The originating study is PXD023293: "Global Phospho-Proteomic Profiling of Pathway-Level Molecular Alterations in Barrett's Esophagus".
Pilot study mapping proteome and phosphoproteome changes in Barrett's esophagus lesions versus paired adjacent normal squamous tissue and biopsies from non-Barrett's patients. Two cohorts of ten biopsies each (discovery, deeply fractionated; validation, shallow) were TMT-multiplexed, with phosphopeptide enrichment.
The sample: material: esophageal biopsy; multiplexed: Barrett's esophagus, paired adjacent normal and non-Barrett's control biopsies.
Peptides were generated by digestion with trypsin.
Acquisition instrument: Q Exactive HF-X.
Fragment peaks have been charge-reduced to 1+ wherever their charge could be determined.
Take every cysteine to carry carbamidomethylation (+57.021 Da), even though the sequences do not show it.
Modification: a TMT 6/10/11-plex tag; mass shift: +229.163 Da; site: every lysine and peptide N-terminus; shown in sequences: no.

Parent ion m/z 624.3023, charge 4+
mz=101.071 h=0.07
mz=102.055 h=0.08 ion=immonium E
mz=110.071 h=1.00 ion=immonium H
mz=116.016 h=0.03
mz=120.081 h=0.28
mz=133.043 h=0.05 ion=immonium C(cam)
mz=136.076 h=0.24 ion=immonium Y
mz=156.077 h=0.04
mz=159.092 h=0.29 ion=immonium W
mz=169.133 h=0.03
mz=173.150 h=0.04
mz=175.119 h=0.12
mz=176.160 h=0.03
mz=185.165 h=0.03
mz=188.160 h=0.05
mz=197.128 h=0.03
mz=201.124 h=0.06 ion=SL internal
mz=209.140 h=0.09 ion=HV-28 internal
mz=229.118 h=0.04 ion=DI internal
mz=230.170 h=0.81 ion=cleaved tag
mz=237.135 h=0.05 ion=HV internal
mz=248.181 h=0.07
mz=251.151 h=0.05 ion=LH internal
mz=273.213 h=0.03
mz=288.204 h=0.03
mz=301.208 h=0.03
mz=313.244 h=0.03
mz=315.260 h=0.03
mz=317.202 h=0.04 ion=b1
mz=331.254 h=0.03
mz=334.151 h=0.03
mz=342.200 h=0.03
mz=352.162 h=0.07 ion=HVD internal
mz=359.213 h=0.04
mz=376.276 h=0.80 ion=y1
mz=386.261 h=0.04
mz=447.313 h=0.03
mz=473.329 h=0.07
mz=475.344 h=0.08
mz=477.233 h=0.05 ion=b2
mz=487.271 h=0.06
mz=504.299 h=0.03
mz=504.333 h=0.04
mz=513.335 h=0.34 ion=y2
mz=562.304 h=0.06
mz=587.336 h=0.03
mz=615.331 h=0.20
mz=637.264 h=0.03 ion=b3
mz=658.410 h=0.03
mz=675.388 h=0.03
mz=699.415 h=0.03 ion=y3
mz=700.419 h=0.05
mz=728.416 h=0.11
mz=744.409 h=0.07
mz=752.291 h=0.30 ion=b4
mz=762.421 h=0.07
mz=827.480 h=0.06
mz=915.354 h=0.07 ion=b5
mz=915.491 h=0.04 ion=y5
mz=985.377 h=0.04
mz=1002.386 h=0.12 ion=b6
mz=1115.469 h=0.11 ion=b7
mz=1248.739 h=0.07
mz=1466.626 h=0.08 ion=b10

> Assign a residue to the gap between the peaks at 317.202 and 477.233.
Spacing 160.031 -> cysteine (C) with carbamidomethylation, residue mass 160.031.

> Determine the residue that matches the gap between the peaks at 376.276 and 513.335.
Observed 137.059, residue mass 137.059, matched to histidine (H).

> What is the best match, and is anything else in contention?
1. SCCDYSLHVDISEWHK (0.99)

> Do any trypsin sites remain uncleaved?
Zero missed sites.